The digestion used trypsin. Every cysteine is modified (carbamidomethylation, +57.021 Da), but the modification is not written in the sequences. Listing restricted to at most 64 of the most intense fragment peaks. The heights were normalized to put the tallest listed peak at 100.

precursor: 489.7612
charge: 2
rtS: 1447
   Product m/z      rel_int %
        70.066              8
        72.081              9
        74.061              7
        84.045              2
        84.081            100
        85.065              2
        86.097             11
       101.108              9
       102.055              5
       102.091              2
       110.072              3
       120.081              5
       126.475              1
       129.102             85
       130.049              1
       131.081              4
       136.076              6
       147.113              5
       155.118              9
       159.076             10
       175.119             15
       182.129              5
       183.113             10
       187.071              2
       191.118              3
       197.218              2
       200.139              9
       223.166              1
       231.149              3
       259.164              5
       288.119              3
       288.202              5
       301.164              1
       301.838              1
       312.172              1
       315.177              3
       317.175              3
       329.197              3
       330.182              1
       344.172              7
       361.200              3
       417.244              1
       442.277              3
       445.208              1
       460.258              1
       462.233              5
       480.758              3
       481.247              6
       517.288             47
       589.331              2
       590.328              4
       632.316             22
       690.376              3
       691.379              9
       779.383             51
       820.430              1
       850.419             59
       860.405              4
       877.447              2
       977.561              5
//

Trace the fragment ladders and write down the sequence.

Neutral precursor mass: 977.508 Da, from m/z 489.7612 at charge 2+.

y series | from C-terminus | start H2O + H+ (19.018):
y1 175.119: +156.101 = R
y2 361.200: +186.081 = W
y? 517.288: +156.088 = a gap that may be R, or G + V (this step gives no order)
y? 632.316: +115.028 = D
y? 779.383: +147.067 = F
y? 850.419: +71.036 = A
Step from the final y ion to the whole peptide (MH+): 128.10 = K

b ladder, read from the N-terminal end, beginning with a proton (1.007):
b2 200.139: +199.132 = a gap that may be A + K (this step gives no order)
b4 462.233: +262.094 = a gap that may be D + F, or M + M (this step gives no order)

So far the sequence reads KAFD{156.088}WR, with masses in place of the unread parts.

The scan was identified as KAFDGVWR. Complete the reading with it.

156.088 = GV (calculated 156.090)
Total: 977.508 Da calculated, 977.508 Da from the precursor.

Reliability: secure
Peaks accounted for: 72.081 (imm. V); 84.081 (imm. K-NH3); 101.108 (a1); 120.081 (imm. F); 175.119 (y1); 182.129 (b2-H2O); 183.113 (b2-NH3); 200.139 (b2); 329.197 (b3-H2O); 330.182 (b3-NH3); 344.172 (y2-NH3); 361.200 (y2); 445.208 (b4-NH3); 462.233 (b4); 480.758 (parent-H2O^2); 481.247 (parent-NH3^2); 517.288 (y4); 632.316 (y5); 779.383 (y6); 850.419 (y7)